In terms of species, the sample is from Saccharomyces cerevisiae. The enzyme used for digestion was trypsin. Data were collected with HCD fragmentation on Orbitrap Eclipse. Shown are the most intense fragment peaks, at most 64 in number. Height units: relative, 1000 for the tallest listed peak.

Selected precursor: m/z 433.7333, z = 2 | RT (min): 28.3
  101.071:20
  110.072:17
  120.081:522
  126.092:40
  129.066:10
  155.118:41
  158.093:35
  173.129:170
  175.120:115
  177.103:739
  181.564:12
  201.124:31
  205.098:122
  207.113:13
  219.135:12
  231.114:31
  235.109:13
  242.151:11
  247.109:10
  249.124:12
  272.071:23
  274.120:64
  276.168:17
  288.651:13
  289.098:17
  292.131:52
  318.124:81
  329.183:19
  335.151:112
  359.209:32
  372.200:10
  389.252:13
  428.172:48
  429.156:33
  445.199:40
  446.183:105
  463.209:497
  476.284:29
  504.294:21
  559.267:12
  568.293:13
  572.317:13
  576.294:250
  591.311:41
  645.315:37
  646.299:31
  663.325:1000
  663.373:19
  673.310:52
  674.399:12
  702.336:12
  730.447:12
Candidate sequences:
* GAK[+42.0106]VM[+15.9949]FR, 95%
PTMs: acetylation on K3 and oxidation on M5; Elemental formula: C38H63N11O10S; Error: +4.7 ppm; Share of listed intensity explained: 17%; Source protein: Phenylalanine--tRNA ligase beta subunit (FRS1, P15624); Protein positions: 548-554; Protein's organism: Saccharomyces cerevisiae; Order taken from the database: G1-A2, V4-F6
Explained peaks:
  101.071:20 a2
  110.072:17 unassigned
  120.081:522 Imm-F
  126.092:40 Imm-K(ac)-NH3
  129.066:10 b2
  155.118:41 unassigned
  158.093:35 y1-NH3
  173.129:170 unassigned
  175.120:115 y1
  177.103:739 unassigned
  181.564:12 unassigned
  201.124:31 unassigned
  205.098:122 unassigned
  207.113:13 unassigned
  219.135:12 unassigned
  231.114:31 unassigned
  235.109:13 unassigned
  242.151:11 unassigned
  247.109:10 unassigned
  249.124:12 unassigned
  272.071:23 unassigned
  274.120:64 unassigned
  276.168:17 unassigned
  288.651:13 unassigned
  289.098:17 unassigned
  292.131:52 unassigned
  318.124:81 unassigned
  329.183:19 unassigned
  335.151:112 unassigned
  359.209:32 unassigned
  372.200:10 unassigned
  389.252:13 unassigned
  428.172:48 unassigned
  429.156:33 unassigned
  445.199:40 unassigned
  446.183:105 unassigned
  463.209:497 unassigned
  476.284:29 unassigned
  504.294:21 y4-CH4SO
  559.267:12 unassigned
  568.293:13 y4
  572.317:13 unassigned
  576.294:250 unassigned
  591.311:41 unassigned
  645.315:37 unassigned
  646.299:31 unassigned
  663.325:1000 unassigned
  663.373:19 unassigned
  673.310:52 unassigned
  674.399:12 y5-CH4SO
  702.336:12 unassigned
  730.447:12 unassigned
Probably co-isolated: GFSIQC[+57.0215]R (2+, m/z 434.21): 205.098: b2; 292.131: b3; 335.151: y2; 463.209: y3; 576.294: y4; 663.325: y5